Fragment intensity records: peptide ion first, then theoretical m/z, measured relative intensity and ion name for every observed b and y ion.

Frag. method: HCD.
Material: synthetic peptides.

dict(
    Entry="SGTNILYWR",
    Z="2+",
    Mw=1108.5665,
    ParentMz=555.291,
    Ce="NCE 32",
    Mz=[145.061, 175.119, 246.108, 360.151, 361.198, 473.235, 524.262, 586.320, 637.346, 750.430, 864.473, 965.520, 1022.542],
    h=[6, 13, 7, 9, 17, 9, 56, 1, 100, 28, 25, 4, 1],
    label=["b2", "y1", "b3", "b4", "y2", "b5", "y3", "b6", "y4", "y5", "y6", "y7", "y8"]
)

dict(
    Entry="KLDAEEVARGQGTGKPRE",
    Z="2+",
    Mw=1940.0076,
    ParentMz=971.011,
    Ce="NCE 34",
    Mz=[357.213, 401.214, 529.309, 586.331, 628.347, 692.868, 744.400, 757.390, 770.908, 792.908, 850.422, 897.484, 929.480, 1012.542],
    h=[3, 13, 3, 3, 10, 20, 3, 3, 7, 100, 7, 20, 13, 3],
    label=["b3", "y3", "y4", "y5", "y12 2+", "y13 2+", "y7", "y14 2+", "b15 2+", "y15 2+", "y16 2+", "b17 2+", "y9", "b9"]
)

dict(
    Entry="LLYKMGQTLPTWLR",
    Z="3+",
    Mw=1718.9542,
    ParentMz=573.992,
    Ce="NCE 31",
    Mz=[175.119, 227.175, 288.203, 336.695, 468.255, 474.282, 573.323, 575.330, 649.374, 665.869, 672.383, 747.400, 785.467, 834.454, 886.515, 935.502, 1048.586, 1071.595, 1202.635],
    h=[7, 14, 4, 17, 1, 6, 4, 8, 1, 4, 100, 15, 4, 5, 3, 12, 2, 4, 5],
    label=["y1", "b2", "y2", "y5 2+", "b8 2+", "y3", "b10 2+", "y4", "b5", "y11 2+", "y5", "y12 2+", "y6", "b7", "y7", "b8", "b9", "y9", "y10"]
)